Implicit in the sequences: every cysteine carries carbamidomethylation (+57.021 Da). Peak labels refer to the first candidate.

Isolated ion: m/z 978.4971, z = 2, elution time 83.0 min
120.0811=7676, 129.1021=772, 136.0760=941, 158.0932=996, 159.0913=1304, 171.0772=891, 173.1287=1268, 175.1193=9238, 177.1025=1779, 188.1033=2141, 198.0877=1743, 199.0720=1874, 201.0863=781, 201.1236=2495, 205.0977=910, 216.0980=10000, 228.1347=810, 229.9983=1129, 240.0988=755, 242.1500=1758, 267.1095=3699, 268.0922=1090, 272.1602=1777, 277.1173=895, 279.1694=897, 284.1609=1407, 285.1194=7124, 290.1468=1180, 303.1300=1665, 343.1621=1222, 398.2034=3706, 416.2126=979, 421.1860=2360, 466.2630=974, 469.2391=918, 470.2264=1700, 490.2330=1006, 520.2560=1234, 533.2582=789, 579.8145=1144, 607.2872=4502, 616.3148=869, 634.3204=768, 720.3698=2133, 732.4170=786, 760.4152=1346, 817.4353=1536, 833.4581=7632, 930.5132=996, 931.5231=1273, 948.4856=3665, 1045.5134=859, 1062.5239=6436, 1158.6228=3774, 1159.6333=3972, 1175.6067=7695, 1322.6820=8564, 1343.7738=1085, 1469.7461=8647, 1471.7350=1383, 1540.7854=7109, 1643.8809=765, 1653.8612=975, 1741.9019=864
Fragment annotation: 120.08 is imm F, 158.09 is y1-NH3, 173.13 is internal SL-CO, 175.12 is y1, 188.10 is a2, 198.09 is b2-H2O, 199.07 is b2-NH3, 201.12 is internal SL, 216.10 is b2, 228.13 is internal LN, 272.16 is internal SLA, 285.12 is b3-H2O, 290.15 is y2, 303.13 is b3, 343.16 is internal LND, 398.20 is b4-H2O, 416.21 is b4, 421.19 is y3, 469.24 is b5-H2O, 470.23 is b5-NH3, 490.23 is internal FLND, 520.26 is y4, 607.29 is y5, 616.31 is b6-H2O, 634.32 is b6, 720.37 is y6, 833.46 is y7, 948.49 is y8, 1062.52 is y9, 1175.61 is y10, 1322.68 is y11, 1469.75 is y12, 1540.79 is y13, 1653.86 is y14
Best match: NTSLAFFLNDLLSVMDR
Match confidence: 99%
Lower-ranked matches: none
Mods: none
Chemical formula: C87H138N22O27S
Precursor mass error: -1.3 ppm
Matched intensity: 75%
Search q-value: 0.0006
From protein: Dedicator of cytokinesis protein 7 (DOCK7, Q96N67)
Precursor neutral mass: 1954.980 Da
Specificity: one end was not made by the enzyme
Stretches of unproven order: N1-T2

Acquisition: Sampled organism(s): Homo sapiens. The sample: strain: MDA-MB-468; material: cell lysate; extract: anti-Flag immunopurification, on-bead digest. Proteins were digested with trypsin. Spectra from Q Exactive Plus, fragmentation method HCD.